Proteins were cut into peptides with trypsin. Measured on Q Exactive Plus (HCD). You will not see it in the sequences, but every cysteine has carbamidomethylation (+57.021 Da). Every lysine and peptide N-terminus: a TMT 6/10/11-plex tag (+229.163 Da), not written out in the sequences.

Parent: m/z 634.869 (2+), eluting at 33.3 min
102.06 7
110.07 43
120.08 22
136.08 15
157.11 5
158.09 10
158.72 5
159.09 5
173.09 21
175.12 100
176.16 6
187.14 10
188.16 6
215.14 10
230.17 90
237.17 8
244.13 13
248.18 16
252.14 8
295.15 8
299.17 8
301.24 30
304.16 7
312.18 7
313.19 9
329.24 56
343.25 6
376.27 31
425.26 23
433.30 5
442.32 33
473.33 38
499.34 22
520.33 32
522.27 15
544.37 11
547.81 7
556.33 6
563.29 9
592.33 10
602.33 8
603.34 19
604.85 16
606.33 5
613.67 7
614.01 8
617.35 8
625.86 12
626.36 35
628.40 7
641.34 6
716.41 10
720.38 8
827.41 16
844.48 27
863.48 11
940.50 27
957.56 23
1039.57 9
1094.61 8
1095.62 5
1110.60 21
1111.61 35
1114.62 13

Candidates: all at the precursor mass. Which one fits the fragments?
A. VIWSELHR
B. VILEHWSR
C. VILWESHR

Option A, VIWSELHR.

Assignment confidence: 99%
Peaks accounted for: y1 (175.12), y2 (312.18), y3 (425.26), y5 (641.34), y6 (827.41), y7 (940.50), b1 (329.24), b2 (442.32), b3 (628.40), b5 (844.48), b6 (957.56), b7++ (547.81), y1-H2O (157.11), y1-NH3 (158.09), y2-NH3 (295.15), a1 (301.24), parent-H2O++ (625.86), parent-NH3++ (626.36), imm E (102.06), imm H (110.07), imm W (159.09), intact tag (230.17)